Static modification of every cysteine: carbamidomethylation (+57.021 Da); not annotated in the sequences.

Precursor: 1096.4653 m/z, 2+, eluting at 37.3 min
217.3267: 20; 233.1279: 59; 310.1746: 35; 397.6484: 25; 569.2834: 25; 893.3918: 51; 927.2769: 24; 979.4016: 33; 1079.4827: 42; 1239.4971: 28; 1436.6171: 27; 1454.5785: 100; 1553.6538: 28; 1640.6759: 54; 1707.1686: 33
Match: AYGPYSVTNCGEHDTTEYK (confidence 99%)
PTMs: only the fixed ones; Chemical formula: C94H134N24O35S; Mass error: -0.2 ppm; Bond coverage: 9 of 18; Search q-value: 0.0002; From protein: Tyrosine-protein phosphatase non-receptor type 6 (PTPN6, P29350); Residues: 373-391; Protein's organism: Homo sapiens; Residues whose order the peaks leave open: A1-Y2, G3-Y5, T8-N9, G11-E12, D14-E17, Y18-K19
Marked peaks: y2 at 310.17 | y7 at 893.39 | y9 at 1079.48 | y10 at 1239.50 | y12 at 1454.58 | y13 at 1553.65 | y14 at 1640.68 | y17++ at 979.40 | b13 at 1436.62

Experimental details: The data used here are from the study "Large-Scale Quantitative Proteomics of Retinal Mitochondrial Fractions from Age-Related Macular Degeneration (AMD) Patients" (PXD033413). The biological material was derived from Homo sapiens. Recorded for this sample: material: retinal pigment epithelium, organelle-enriched fraction; clinical group: no AMD (Minnesota Grading System stage 1). Proteolytic enzyme: trypsin. The instrument was Orbitrap Fusion Lumos.